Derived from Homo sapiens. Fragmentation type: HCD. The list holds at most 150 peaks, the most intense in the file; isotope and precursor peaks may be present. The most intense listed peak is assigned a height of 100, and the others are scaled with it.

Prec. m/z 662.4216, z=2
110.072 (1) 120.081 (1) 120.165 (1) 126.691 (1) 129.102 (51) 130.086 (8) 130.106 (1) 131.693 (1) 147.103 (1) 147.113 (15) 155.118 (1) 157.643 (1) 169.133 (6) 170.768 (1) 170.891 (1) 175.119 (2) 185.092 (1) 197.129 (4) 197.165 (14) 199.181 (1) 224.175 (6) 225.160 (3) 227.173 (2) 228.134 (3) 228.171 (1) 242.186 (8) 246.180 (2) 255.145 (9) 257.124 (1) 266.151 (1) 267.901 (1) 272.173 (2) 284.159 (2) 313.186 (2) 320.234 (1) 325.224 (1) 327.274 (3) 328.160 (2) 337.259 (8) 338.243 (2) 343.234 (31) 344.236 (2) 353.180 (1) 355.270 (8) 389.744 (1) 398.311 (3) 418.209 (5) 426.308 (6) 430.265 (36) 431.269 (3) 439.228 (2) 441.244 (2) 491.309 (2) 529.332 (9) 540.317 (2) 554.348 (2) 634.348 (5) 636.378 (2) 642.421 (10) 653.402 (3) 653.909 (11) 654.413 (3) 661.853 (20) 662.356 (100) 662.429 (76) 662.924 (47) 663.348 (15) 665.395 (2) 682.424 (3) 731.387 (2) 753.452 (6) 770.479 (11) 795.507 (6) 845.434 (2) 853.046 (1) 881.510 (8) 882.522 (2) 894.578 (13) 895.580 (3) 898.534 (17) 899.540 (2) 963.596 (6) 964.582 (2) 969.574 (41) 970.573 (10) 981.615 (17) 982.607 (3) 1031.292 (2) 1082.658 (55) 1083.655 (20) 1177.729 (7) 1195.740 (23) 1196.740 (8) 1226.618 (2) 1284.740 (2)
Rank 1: KLLAQQLVSPVK
Confidence: firm
Competing matches: n/a
Mods: none | Molecular formula: C61H110N16O16 | Monoisotopic mass: 1322.8286 Da | Mass error: +0.1 ppm | Backbone bonds with an ion: 11 of 11 | From protein: Malonyl-CoA-acyl carrier protein transacylase, mitochondrial (MCAT, Q8IVS2) | Species: Homo sapiens | Observed mass: 1322.829 Da | Order not shown by the fragments: none
Fragment annotation: [(129.102, "y1-H2O"), (130.086, "y1-NH3"), (130.106, "y1-H2O 13C"), (147.113, "y1"), (169.133, "int(PV-CO)"), (185.092, "int(SP)"), (197.129, "int(PV)"), (199.181, "int(LL-CO)"), (224.175, "b2-H2O"), (225.160, "b2-NH3"), (227.173, "int(LL)"), (228.171, "y2-H2O"), (242.186, "b2"), (246.180, "y2"), (257.124, "int(QQ)"), (266.151, "int(VSP-H2O)"), (284.159, "int(VSP)"), (313.186, "int(LAQ)"), (325.224, "y3-H2O"), (327.274, "a3"), (328.160, "int(AQQ)"), (337.259, "b3-H2O"), (338.243, "b3-NH3"), (343.234, "y3"), (344.236, "y3 13C"), (355.270, "b3"), (389.744, "b7-NH3(2+)"), (398.311, "a4"), (426.308, "b4"), (430.265, "y4"), (431.269, "y4 13C"), (441.244, "int(LAQQ)"), (491.309, "b9(2+)"), (529.332, "y5"), (642.421, "y6"), (653.909, "precursor-NH3(2+)"), (654.413, "precursor-NH3(2+) 13C"), (665.395, "b6-NH3"), (682.424, "b6"), (753.452, "y7-NH3"), (770.479, "y7"), (795.507, "b7"), (881.510, "y8-NH3"), (894.578, "b8"), (895.580, "b8 13C"), (898.534, "y8"), (899.540, "y8 13C"), (963.596, "b9-H2O"), (964.582, "b9-NH3"), (969.574, "y9"), (970.573, "y9 13C"), (981.615, "b9"), (1082.658, "y10"), (1083.655, "y10 13C"), (1177.729, "b11"), (1195.740, "y11"), (1196.740, "y11 13C")]